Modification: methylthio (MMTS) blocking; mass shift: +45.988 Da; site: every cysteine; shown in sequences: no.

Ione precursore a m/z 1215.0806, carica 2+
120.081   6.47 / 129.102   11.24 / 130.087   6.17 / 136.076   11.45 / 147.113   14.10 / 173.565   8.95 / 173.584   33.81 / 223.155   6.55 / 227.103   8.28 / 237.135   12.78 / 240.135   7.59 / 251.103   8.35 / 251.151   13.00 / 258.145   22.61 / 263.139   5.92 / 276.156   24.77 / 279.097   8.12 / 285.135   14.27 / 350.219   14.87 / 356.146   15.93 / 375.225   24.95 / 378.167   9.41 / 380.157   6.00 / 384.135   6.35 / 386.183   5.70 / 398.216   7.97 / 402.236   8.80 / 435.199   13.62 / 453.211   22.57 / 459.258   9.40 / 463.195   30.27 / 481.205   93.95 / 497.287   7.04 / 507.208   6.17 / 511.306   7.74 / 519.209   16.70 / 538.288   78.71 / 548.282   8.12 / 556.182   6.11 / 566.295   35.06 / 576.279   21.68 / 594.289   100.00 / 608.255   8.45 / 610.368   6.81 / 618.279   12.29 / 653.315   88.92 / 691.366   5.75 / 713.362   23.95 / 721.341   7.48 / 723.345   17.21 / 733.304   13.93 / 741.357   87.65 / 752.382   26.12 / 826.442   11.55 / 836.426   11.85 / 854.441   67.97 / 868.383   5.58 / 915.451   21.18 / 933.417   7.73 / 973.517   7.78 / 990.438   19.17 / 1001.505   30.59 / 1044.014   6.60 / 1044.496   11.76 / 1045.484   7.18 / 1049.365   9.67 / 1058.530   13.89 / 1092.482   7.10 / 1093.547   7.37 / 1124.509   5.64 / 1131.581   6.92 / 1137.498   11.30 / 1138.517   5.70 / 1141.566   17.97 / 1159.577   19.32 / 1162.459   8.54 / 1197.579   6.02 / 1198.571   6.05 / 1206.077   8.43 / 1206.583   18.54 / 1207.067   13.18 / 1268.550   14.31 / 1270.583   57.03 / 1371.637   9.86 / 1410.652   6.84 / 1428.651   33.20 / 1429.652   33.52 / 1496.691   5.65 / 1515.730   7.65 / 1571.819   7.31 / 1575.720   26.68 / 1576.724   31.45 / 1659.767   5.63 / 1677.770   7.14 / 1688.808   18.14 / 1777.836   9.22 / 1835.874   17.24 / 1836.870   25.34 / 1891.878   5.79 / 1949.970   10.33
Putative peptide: EDVHLFLFGTPEEYVN[+0.9840]YVEK
Probability correct: 99%
Lower-ranked matches: none
PTMs: deamidation on N16
Matched intensity: 81%
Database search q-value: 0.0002
Protein match: ABPA2 (Scgb1b2, O35176)
Observed mass: 2428.147 Da
Ion assignments: 120.081 is F immonium, 129.102 is y1-H2O+, 130.087 is y1-NH3+, 136.076 is Y immonium, 147.113 is y1+, 223.155 is HL-CO internal, 227.103 is PE internal, 237.135 is VH internal, 251.103 is N[+0.9840]Y-CO internal, 251.151 is HL internal, 258.145 is y2-H2O+, 263.139 is YV internal, 276.156 is y2+, 279.097 is N[+0.9840]Y internal, 350.219 is VHL internal, 356.146 is PEE internal, 375.225 is y3+, 378.167 is YVN[+0.9840] internal, 398.216 is HLF internal, 453.211 is a4+, 463.195 is b4-H2O+, 481.205 is b4+, 497.287 is VHLF internal, 507.208 is EYVN[+0.9840] internal, 511.306 is HLFL internal, 519.209 is PEEY internal, 538.288 is y4+, 566.295 is a5+, 576.279 is b5-H2O+, 594.289 is b5+, 618.279 is PEEYV internal, 653.315 is y5+, 713.362 is a6+, 723.345 is b6-H2O+, 733.304 is PEEYVN[+0.9840] internal, 741.357 is b6+, 752.382 is y6+, 826.442 is a7+, 836.426 is b7-H2O+, 854.441 is b7+, 915.451 is y7+, 973.517 is a8+, 1001.505 is b8+, 1044.496 is y8+, 1058.530 is b9+, 1131.581 is a10+, 1141.566 is b10-H2O+, 1159.577 is b10+, 1206.077 is prec-H2O++, 1206.583 is prec-H2O++ iso1, 1270.583 is y10+, 1371.637 is y11+, 1410.652 is y12-H2O+, 1428.651 is y12+, 1429.652 is y12+ iso1, 1496.691 is b13-H2O+, 1575.720 is y13+, 1576.724 is y13+ iso1, 1659.767 is b14-H2O+, 1677.770 is b14+, 1688.808 is y14+, 1835.874 is y15+, 1836.870 is y15+ iso1, 1891.878 is b16+

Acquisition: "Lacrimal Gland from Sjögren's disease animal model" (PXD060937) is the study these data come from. Organism of origin: Mus musculus. Experimental condition: material: lacrimal gland; strain: BALB/c; health: healthy control; time: 38 weeks of age; extract: urea lysate, S-Trap tryptic digest. Digestion enzyme: trypsin. Setup: Orbitrap Fusion ETD, HCD.